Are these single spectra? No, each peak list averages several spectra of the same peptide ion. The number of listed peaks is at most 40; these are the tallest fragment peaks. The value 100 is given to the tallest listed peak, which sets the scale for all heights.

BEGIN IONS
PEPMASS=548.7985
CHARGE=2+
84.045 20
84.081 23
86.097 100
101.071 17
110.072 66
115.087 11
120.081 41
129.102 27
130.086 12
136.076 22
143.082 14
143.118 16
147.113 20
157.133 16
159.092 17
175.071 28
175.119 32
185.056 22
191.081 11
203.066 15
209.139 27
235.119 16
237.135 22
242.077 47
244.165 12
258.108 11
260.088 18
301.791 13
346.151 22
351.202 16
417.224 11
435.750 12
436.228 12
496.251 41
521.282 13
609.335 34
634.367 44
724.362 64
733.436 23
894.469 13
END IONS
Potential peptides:
  EPHVLQAFR	99%
Modifications: none
Molecular formula: C50H77N15O13
Calculated monoisotopic mass: 1095.5825 Da
Intensity explained: 39%
Cleavages seen: 5 of 8
From protein: Cytochrome bd-II ubiquinol oxidase subunit 1 (appC, P26459)
Location: 337-345
Order not shown by the fragments: E1-P2, Q6-F8
Peak assignments: 86.097 -> imm L/I, 110.072 -> imm H, 634.367 -> y5, 120.081 -> imm F, 175.119 -> y1, 733.436 -> y6, 346.151 -> b3-H2O, 84.045 -> imm E-H2O, 101.071 -> imm Q, 521.282 -> y4, 435.750 -> y7^2+

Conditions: organism=Escherichia coli. Acquired with HCD fragmentation.